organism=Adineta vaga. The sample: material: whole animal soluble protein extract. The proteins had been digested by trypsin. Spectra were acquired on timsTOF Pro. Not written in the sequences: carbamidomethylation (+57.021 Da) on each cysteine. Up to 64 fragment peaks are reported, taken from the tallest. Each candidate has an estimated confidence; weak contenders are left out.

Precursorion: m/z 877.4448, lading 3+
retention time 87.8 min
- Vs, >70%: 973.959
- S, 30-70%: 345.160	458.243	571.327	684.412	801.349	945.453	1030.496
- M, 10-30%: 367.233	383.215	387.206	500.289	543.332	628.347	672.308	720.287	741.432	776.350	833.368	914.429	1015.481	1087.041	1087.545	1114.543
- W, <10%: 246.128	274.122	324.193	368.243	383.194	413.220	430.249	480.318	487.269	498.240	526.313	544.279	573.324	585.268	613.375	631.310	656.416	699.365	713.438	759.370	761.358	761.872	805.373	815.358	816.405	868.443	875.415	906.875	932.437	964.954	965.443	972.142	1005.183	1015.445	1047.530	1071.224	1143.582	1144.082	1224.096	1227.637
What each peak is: 383.215 y3 +HAR, 498.240 y4 +D, 585.268 y5 +S, 672.308 y6 +S, 801.349 y7 +E, 914.429 y8 +I, 1015.481 y9 +T, 1114.543 y10 +V, 1227.637 y11 +I, 945.453 y17^2, 973.959 y18^2 +G, 1030.496 y19^2 +L, 1087.041 y20^2 +L, 1143.582 y21^2 +L, 345.160 b3 +AIC, 458.243 b4 +L, 571.327 b5 +L, 684.412 b6 +L, 741.432 b7 +G, 964.954 y18-H2O^2, 965.443 y18-NH3^2, 430.249 a4, 543.332 a5, 656.416 a6, 713.438 a7, 246.128 IC-CO internal, 274.122 IC internal, 387.206 ICL internal, 500.289 ICLL internal, 1087.545 y20^2 iso1, 1144.082 y21^2 iso1
Best hit: AICLLLGPEFSSDIVTIESSDHAR
Conf.: 0.99
PTMs: only the fixed ones
Formula: C114H184N30O39S
Theoretical neutral mass: 2629.3058 Da
Precursor mass error: +2.6 ppm
Share of listed intensity explained: 76%
Precursor neutral mass: 2629.313 Da
Residues whose order the peaks leave open: A1-C3, P8-D13, H22-R24